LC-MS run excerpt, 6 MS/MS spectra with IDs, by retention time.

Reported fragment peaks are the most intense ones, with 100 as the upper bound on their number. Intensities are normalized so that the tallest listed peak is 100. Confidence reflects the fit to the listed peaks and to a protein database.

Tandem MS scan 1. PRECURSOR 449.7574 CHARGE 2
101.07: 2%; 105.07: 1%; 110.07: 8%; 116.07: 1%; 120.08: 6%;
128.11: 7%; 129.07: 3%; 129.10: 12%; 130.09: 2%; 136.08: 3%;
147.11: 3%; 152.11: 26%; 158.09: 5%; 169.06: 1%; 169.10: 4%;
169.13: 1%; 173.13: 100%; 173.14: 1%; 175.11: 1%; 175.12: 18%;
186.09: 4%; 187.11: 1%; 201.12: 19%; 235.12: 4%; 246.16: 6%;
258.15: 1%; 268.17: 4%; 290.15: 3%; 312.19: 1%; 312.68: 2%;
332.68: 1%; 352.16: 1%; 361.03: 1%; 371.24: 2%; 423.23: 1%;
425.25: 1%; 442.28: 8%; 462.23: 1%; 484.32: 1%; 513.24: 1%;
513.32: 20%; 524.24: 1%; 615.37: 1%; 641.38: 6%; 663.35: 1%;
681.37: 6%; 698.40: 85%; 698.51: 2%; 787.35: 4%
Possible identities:
* SIGQAK(+68.03)AR (prob. 0.99)
Mods: crotonylation on K6; Theoretical neutral mass: 897.5032 Da; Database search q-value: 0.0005; Order not fixed by the main ion series: S1-I2
Assignments: y1 = 175.12 | y2 = 246.16 | y3 = 442.28 | y4 = 513.32 | y5 = 641.38 | y6 = 698.40 | b2 = 201.12 | b3 = 258.15 | y1-NH3 = 158.09 | y3-NH3 = 425.25 | y5-NH3^2 = 312.68 | y6-NH3 = 681.37 | a2 = 173.13 | internal GQ = 186.09 | internal AK(+68.03) = 268.17 | imm. Q = 101.07

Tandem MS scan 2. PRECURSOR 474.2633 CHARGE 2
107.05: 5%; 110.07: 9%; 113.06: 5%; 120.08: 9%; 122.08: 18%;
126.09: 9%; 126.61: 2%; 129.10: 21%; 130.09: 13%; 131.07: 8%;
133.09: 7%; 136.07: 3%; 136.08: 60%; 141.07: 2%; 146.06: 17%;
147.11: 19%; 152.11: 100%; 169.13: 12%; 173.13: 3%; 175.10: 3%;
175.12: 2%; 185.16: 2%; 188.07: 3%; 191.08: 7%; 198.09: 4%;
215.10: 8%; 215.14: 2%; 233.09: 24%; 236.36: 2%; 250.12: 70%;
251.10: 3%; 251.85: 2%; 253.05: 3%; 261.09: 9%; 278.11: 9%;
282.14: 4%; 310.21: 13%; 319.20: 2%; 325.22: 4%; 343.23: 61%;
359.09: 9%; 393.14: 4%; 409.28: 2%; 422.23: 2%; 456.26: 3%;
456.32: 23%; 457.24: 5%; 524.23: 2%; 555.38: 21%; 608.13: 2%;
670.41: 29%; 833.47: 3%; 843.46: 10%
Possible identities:
* NYDVIK(+68.03)K (prob. 0.99)
Mods: crotonylation on K6; Theoretical neutral mass: 946.5124 Da; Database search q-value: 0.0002; Order not fixed by the main ion series: none
Assignments: y1 = 147.11 | y2 = 343.23 | y3 = 456.32 | y4 = 555.38 | y5 = 670.41 | y6 = 833.47 | b2 = 278.11 | b3 = 393.14 | y1-H2O = 129.10 | y1-NH3 = 130.09 | y2-H2O = 325.22 | b2-NH3 = 261.09 | a2 = 250.12 | internal DV = 215.10 | internal IK(+68.03) = 310.21 | internal VIK(+68.03) = 409.28 | imm. Y = 136.08

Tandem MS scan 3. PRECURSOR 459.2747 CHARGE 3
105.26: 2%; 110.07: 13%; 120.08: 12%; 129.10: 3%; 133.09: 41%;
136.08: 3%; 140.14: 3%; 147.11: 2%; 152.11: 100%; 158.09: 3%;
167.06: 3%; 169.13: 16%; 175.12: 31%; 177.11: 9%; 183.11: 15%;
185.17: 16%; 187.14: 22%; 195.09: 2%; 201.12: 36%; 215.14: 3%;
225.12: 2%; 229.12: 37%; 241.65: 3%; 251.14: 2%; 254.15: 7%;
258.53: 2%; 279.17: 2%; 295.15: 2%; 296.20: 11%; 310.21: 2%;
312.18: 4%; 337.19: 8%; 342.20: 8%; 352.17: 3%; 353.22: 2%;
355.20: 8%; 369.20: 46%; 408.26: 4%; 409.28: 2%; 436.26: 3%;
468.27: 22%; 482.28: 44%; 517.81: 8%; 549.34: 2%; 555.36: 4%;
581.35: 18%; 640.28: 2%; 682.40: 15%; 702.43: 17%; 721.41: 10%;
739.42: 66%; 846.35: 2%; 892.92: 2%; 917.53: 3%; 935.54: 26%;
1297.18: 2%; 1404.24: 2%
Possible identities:
* LDLVK(+68.03)GTVIGHR (prob. 0.99)
Mods: crotonylation on K5; Theoretical neutral mass: 1374.7983 Da; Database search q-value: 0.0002; Order not fixed by the main ion series: L1-D2
Assignments: y1 = 175.12 | y2 = 312.18 | y3 = 369.20 | y4 = 482.28 | y4^2 = 241.65 | y5 = 581.35 | y6 = 682.40 | y7 = 739.42 | y8 = 935.54 | y8^2 = 468.27 | y9^2 = 517.81 | b2 = 229.12 | b3 = 342.20 | y1-NH3 = 158.09 | y2-NH3 = 295.15 | y3-NH3 = 352.17 | y7-H2O = 721.41 | y8-H2O = 917.53 | a2 = 201.12 | internal GH = 195.09 | internal K(+68.03)G = 254.15 | internal VK(+68.03) = 296.20 | internal K(+68.03)GT-H2O = 337.19 | internal VK(+68.03)G = 353.22 | internal K(+68.03)GT = 355.20 | internal LVK(+68.03) = 409.28 | imm. H = 110.07

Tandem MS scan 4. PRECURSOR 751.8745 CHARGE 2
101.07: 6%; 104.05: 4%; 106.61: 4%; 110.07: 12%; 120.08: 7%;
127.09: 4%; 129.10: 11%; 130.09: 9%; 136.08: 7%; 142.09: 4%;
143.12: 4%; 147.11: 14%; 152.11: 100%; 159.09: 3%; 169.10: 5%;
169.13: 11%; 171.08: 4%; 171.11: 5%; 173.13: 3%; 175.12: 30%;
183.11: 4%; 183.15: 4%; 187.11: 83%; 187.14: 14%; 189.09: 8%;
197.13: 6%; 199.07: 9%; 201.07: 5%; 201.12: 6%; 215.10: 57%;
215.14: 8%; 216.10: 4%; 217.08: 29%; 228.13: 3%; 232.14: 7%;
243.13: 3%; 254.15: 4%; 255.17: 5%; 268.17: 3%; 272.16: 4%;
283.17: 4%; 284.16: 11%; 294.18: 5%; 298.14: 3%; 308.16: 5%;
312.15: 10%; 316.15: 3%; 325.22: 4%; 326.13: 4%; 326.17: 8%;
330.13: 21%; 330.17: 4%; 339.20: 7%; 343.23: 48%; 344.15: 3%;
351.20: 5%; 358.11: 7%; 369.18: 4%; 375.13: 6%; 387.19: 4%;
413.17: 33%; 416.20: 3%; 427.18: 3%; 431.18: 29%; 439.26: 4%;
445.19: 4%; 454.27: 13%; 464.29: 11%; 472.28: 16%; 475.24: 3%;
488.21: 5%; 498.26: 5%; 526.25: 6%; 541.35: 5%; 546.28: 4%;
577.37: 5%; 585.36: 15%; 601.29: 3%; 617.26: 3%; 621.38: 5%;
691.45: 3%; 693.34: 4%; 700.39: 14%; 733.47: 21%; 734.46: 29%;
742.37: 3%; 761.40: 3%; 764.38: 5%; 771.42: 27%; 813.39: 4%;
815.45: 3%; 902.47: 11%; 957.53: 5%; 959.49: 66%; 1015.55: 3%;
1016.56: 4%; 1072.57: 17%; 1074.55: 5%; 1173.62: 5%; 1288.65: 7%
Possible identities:
* DVDTLGMADIEK(+68.03)K (prob. 0.99)
Mods: crotonylation on K12; Theoretical neutral mass: 1501.7334 Da; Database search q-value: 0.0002; Order not fixed by the main ion series: D1-V2
Assignments: y1 = 147.11 | y2 = 343.23 | y3 = 472.28 | y4 = 585.36 | y5 = 700.39 | y6 = 771.42 | y7 = 902.47 | y8 = 959.49 | y9 = 1072.57 | y10 = 1173.62 | y11 = 1288.65 | b2 = 215.10 | b3 = 330.13 | b4 = 431.18 | b6 = 601.29 | y1-H2O = 129.10 | y1-NH3 = 130.09 | y2-H2O = 325.22 | y3-H2O = 454.27 | b4-H2O = 413.17 | b5-H2O = 526.25 | a2 = 187.11 | internal LG-CO = 143.12 | internal LG = 171.11 | internal DT-CO = 189.09 | internal DT-H2O = 199.07 | internal DT = 217.08 | internal IE = 243.13 | internal TLG-H2O = 254.15 | internal TLG = 272.16 | internal VDT-H2O = 298.14 | internal EK(+68.03)-H2O = 308.16 | internal DTL-H2O = 312.15 | internal VDT = 316.15 | internal EK(+68.03) = 326.17 | internal DTL = 330.17 | internal GMAD = 375.13 | internal IEK(+68.03) = 439.26 | imm. M = 104.05

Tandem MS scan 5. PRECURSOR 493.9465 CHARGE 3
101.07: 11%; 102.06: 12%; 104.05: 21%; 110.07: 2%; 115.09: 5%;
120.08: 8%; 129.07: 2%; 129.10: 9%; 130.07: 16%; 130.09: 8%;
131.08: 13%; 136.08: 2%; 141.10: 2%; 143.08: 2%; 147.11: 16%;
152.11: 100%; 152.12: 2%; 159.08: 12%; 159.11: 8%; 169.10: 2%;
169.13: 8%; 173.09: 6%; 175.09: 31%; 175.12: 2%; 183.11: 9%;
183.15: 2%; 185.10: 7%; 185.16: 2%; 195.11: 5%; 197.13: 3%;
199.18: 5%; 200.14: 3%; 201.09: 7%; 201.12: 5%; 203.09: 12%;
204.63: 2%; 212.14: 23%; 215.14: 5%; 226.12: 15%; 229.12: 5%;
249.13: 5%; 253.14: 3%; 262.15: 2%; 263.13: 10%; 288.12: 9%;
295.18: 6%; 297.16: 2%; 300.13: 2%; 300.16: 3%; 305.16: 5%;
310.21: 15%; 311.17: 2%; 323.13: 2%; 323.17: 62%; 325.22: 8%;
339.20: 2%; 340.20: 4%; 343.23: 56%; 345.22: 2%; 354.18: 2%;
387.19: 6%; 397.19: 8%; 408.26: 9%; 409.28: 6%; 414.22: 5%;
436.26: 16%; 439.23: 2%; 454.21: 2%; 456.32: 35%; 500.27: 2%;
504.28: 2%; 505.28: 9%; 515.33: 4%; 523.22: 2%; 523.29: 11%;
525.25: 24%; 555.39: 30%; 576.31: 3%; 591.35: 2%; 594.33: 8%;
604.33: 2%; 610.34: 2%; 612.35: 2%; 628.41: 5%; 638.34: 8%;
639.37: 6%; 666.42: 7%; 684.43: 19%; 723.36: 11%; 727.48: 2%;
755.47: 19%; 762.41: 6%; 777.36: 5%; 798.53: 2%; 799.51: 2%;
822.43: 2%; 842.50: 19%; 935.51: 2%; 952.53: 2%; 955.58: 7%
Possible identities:
* MAPPQISAEVLK(+68.03)K (prob. 0.99)
Mods: crotonylation on K12; Theoretical neutral mass: 1478.8167 Da; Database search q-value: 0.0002; Order not fixed by the main ion series: M1-A2
Assignments: y1 = 147.11 | y2 = 343.23 | y3 = 456.32 | y4 = 555.39 | y5 = 684.43 | y6 = 755.47 | y7 = 842.50 | y8 = 955.58 | b2 = 203.09 | b4 = 397.19 | b5 = 525.25 | b6 = 638.34 | y1-H2O = 129.10 | y1-NH3 = 130.09 | y2-H2O = 325.22 | y5-H2O = 666.42 | a2 = 175.09 | a6 = 610.34 | internal SAE = 288.12 | internal PPQ = 323.17 | internal PQI = 339.20 | internal SAEV = 387.19 | internal PPQI = 436.26 | internal PPQISA = 594.33 | imm. Q = 101.07 | imm. E = 102.06 | imm. M = 104.05

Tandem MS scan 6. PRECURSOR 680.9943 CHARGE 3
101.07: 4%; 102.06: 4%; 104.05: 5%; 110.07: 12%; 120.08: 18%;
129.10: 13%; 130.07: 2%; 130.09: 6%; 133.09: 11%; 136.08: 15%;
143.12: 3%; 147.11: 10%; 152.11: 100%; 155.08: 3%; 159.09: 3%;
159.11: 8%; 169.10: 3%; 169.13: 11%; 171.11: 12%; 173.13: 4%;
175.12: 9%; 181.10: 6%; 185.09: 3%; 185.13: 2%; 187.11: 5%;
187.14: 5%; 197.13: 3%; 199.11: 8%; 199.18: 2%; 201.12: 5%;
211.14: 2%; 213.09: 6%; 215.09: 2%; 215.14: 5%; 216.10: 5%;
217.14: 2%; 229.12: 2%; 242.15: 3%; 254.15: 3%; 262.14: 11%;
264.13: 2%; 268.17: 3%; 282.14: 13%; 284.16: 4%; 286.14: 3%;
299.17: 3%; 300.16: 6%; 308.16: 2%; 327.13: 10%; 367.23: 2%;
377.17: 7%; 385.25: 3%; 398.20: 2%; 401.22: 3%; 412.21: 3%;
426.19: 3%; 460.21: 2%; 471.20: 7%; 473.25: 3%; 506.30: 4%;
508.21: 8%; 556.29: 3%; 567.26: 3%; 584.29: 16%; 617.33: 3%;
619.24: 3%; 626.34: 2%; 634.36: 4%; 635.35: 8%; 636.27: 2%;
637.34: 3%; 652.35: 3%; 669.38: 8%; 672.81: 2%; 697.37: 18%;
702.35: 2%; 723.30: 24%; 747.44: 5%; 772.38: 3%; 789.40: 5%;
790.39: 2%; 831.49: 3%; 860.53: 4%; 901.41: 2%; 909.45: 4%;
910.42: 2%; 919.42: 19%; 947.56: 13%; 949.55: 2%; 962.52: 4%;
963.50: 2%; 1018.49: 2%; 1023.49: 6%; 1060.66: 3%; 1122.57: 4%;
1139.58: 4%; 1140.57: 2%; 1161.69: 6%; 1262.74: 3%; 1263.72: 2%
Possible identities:
* LPGMGQIPDNVK(+68.03)SQMDDK (prob. 0.99)
Mods: crotonylation on K12; Theoretical neutral mass: 2039.9656 Da; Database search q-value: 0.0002; Order not fixed by the main ion series: L1-P2, M4-Q6, P8-D9
Assignments: y1 = 147.11 | y2 = 262.14 | y3 = 377.17 | y4 = 508.21 | y5 = 636.27 | y6 = 723.30 | y7 = 919.42 | y7^2 = 460.21 | y8 = 1018.49 | y11^2 = 672.81 | b2 = 211.14 | b3 = 268.17 | b6 = 584.29 | b7 = 697.37 | b9 = 909.45 | b10 = 1023.49 | b11 = 1122.57 | y1-H2O = 129.10 | y1-NH3 = 130.09 | y5-NH3 = 619.24 | y7-H2O = 901.41 | b6-NH3 = 567.26 | a6 = 556.29 | a7 = 669.38 | internal GQI = 299.17 | internal PDN = 327.13 | internal PGMGQ = 471.20 | imm. Q = 101.07 | imm. M = 104.05

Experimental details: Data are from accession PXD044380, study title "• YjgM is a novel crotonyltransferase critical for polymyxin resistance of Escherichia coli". The sample originates from Escherichia coli. The study asks whether lysine crotonylation occurs in Escherichia coli and how the crotonyltransferase YjgM affects polymyxin resistance through crotonylation of PmrA. Crotonylated peptides were enriched from whole-cell protein digests and analysed by LC-MS/MS. Only one wild-type run is deposited here. Whole-cell protein digested with trypsin; crotonyl-lysine peptides enriched with anti-crotonyl resin; nanoLC on a 15 cm C18 column with a 40 min gradient; NSI Q Exactive Plus MS/MS. Experimental condition: material: whole-cell protein; genotype: wild type; extract: crotonyl-lysine peptide enrichment. Digestion: trypsin. Fragmentation method: HCD.